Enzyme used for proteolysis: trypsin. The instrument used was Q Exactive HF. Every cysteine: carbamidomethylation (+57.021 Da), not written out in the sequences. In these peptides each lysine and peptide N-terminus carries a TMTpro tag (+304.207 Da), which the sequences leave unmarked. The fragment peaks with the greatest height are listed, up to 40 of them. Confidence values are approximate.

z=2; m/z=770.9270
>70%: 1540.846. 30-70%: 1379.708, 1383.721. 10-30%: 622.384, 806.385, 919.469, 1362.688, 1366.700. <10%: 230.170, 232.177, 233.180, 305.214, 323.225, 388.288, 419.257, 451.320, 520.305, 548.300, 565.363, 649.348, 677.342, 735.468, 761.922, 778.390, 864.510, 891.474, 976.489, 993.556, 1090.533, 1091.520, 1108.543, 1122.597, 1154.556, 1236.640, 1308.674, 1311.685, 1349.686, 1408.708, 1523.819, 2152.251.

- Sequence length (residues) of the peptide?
  Residues: 8.

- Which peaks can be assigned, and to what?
  - y1, 451.320
- y2, 565.363
- y3, 622.384
- y4, 735.468
- y5, 864.510
- y6, 993.556
- y7, 1122.597
- b1, 419.257
- b2, 548.300
- b3, 677.342
- b4, 806.385
- b5, 919.469
- b6, 976.489
- b7, 1090.533
- a2, 520.305
- a3, 649.348
- a4, 778.390
- a5, 891.474
- precursor-H2O(2+), 761.922
- precursor, 1540.846
- whole tag, 305.214

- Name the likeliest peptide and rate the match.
  NEEEIGNK - 99%

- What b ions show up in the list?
  b1, b2, b3, b4, b5, b6 and b7.

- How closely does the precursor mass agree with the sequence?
  The expected m/z is 770.9268, making the error +0.3 ppm.